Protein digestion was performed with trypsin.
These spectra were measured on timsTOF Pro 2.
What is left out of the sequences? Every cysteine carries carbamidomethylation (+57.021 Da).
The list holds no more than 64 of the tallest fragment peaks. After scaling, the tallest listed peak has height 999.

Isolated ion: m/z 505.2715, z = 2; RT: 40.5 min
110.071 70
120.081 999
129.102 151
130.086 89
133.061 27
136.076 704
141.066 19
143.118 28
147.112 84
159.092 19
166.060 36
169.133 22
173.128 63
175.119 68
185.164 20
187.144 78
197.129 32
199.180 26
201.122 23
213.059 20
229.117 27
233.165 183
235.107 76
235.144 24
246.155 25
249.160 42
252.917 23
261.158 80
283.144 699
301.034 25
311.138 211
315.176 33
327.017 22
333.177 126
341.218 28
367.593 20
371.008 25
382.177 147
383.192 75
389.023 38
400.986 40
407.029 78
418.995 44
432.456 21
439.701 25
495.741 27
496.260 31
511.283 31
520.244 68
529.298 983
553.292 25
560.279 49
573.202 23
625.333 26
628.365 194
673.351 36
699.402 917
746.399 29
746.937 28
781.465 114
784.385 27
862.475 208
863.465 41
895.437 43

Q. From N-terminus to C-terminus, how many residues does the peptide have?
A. Length: 9 residues.

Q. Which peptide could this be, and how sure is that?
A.
1. FYAVPVGEK, 0.99

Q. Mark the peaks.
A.
- 147.112: y1 +K
- 333.177: y3 +GE
- 529.298: y5 +PV
- 628.365: y6 +V
- 699.402: y7 +A
- 862.475: y8 +Y
- 311.138: b2 +FY
- 382.177: b3 +A
- 129.102: y1-H2O
- 130.086: y1-NH3
- 511.283: y5-H2O
- 560.279: b5-H2O
- 283.144: a2
- 496.260: parent-H2O²⁺
- 169.133: int VP-CO
- 197.129: int VP
- 235.107: int YA
- 383.192: int PVGE
- 120.081: imm. F
- 136.076: imm. Y

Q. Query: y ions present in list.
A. y1, y3, y5, y6, y7 and y8.

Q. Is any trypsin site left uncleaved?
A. No missed sites.